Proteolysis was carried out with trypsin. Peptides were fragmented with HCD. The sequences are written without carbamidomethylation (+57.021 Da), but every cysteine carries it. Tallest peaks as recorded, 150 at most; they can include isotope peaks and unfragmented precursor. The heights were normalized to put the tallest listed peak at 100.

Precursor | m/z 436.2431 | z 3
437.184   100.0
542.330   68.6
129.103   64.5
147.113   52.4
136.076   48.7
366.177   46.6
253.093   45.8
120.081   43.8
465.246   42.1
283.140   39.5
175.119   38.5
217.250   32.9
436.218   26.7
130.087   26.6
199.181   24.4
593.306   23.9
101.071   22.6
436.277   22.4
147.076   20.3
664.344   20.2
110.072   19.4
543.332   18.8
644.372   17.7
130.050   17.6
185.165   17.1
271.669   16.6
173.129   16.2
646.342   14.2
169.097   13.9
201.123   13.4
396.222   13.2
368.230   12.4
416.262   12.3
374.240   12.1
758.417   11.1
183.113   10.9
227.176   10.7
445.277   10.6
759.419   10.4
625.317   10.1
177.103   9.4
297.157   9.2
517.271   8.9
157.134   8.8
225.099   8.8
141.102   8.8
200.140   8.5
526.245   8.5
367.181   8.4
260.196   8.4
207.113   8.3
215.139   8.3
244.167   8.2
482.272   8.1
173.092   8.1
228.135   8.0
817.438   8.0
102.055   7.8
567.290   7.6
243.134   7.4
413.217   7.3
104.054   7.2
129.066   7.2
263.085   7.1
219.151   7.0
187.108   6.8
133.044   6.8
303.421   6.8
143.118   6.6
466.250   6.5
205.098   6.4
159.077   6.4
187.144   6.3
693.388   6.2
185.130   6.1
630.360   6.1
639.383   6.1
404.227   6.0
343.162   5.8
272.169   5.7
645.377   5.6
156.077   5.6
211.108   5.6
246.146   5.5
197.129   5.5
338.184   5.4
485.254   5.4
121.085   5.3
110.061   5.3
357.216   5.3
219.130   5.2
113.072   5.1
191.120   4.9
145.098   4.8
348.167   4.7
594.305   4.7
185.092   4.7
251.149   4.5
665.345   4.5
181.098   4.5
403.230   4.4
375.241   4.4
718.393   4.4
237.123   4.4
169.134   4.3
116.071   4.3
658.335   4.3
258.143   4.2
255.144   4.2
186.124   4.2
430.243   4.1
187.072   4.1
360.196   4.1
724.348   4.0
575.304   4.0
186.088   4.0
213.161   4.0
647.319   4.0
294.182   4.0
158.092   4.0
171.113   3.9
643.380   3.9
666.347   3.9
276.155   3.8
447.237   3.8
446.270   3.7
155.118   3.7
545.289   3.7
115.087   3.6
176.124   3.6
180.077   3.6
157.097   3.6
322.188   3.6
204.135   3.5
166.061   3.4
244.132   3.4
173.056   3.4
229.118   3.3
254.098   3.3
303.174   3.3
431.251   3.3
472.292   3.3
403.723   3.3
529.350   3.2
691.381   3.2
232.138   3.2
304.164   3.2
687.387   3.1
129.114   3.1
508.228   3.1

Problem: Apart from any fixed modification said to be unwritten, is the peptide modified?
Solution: No, none to report.

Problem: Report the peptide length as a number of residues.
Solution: Its length is 12 residues.

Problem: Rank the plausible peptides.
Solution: DHLVQATPANLK 99%

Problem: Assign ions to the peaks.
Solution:
y5 542.33
y1-H2O 129.10
y1 147.11
b3 366.18
b2 253.09
b4 465.25
int(PAN) 283.14
y1-NH3 130.09
b5 593.31
immonium Q 101.07
b6 664.34
immonium H 110.07
y5+i 543.33
y5^2 271.67
int(PANL) 396.22
y3 374.24
y4 445.28
b5^2 297.16
a2 225.10
b3+i 367.18
y2 260.20
b4+i 466.25
y5^2+i 272.17
a3 338.18
y3-NH3 357.22
b3-H2O 348.17
b5+i 594.31
b6+i 665.35
y3+i 375.24
precursor-H2O^3 430.24
b6-NH3 647.32
y6 643.38
b6+2i 666.35
b4-H2O 447.24
b2+i 254.10

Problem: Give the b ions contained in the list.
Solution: b2, b3, b4, b5 and b6.

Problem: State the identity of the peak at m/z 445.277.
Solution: Assignment for m/z 445.277: y4, i.e. the last 4 residues (ANLK), charge 1+.

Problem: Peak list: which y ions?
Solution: y1, y2, y3, y4, y5 and y6.